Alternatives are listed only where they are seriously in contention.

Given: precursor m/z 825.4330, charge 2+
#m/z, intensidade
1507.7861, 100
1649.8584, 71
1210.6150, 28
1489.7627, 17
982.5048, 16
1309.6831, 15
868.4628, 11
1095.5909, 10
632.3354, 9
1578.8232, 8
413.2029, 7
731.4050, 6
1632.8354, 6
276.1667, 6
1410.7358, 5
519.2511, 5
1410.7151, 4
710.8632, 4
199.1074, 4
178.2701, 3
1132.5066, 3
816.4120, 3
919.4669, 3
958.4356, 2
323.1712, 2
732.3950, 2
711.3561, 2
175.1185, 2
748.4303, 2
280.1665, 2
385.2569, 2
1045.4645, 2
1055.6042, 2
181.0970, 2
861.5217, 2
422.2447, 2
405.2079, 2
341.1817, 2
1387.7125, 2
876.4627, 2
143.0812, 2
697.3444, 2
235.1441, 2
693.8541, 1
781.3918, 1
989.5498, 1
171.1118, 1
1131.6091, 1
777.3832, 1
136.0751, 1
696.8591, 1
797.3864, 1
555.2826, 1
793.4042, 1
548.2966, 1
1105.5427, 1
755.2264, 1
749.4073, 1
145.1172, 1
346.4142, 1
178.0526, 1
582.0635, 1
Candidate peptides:
1) AAPTVDLNHVLNETR (0.99)
PTMs: none
Monoisotopic mass: 1648.8533 Da
Precursor mass error: -1.1 ppm
Matched intensity: 83%
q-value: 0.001
Specificity: one end was not made by the enzyme
Stretches of unproven order: none
Fragment annotation: 143.0812 = b2, 171.1118 = internal PT-28, 175.1185 = y1, 181.0970 = internal PT-18, 199.1074 = internal PT, 276.1667 = y2, 323.1712 = b4-18, 341.1817 = b4, 405.2079 = y3, 413.2029 = internal PTVD, 519.2511 = y4, 548.2966 = y9^2, 555.2826 = b6, 632.3354 = y5, 696.8591 = y12-18^2, 731.4050 = y6, 868.4628 = y7, 919.4669 = b9, 982.5048 = y8, 1095.5909 = y9, 1131.6091 = b11, 1210.6150 = y10, 1309.6831 = y11, 1410.7358 = y12, 1489.7627 = y13-18, 1507.7861 = y13, 1578.8232 = y14, 1649.8584 = precursor

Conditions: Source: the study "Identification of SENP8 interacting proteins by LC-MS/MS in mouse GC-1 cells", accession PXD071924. The biological source of the sample is Mus musculus. The sample: strain: GC-1 spermatogonial cell line; material: cell lysate; extract: anti-Flag immunoprecipitation, in-gel digest. Digestion was done with trypsin. Spectra were acquired on Orbitrap Fusion Lumos. Fragment peaks have been charge-reduced to 1+ wherever their charge could be determined.